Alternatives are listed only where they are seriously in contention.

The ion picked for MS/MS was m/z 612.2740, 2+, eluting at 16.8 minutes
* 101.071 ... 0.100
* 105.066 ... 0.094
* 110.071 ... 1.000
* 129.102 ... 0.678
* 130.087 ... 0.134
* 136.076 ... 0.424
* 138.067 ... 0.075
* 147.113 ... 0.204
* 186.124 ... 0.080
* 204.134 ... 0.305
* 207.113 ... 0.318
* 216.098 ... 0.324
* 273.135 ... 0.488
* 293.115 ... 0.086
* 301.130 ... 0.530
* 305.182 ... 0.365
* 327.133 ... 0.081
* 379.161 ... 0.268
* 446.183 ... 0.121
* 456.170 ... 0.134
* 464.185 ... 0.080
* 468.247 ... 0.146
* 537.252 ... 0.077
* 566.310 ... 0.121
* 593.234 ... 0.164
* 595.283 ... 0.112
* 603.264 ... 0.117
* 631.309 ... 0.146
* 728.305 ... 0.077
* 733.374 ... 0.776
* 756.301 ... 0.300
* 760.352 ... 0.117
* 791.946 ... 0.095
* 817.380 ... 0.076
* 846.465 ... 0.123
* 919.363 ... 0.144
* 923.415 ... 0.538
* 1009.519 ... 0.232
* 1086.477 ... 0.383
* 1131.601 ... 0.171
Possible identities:
* HYYEYYTGK (high)
Precursor error: +3.2 ppm
Matched intensity: 68%
Organism: Cellulophaga lytica
Peak labels:
147.113 y1
204.134 y2
305.182 y3
468.247 y4
631.309 y5
760.352 y6
923.415 y7
1086.477 y8
301.130 b2
593.234 b4
756.301 b5
919.363 b6
129.102 y1-H2O
130.087 y1-NH3
186.124 y2-H2O
446.183 b3-H2O
273.135 a2
728.305 a5
603.264 prec-H2O++
293.115 int(YE)
327.133 int(YY)
110.071 Imm-H
136.076 Imm-Y
Likely interfering peptide: SQYIPVSSTDK (2+, m/z 612.81): b2 216.098, b3 379.161, y5 537.252, y7 733.374, y9 1009.519

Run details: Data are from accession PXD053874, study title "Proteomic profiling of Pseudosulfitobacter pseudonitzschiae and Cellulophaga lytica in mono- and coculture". The study's record names Cellulophaga lytica and Pseudosulfitobacter pseudonitzschiae. The sample: material: cells from agar colonies; medium: RMAR agar (1.2% agar). The enzyme used for digestion was trypsin. Fragmentation: HCD; instrument: Orbitrap Exploris 480.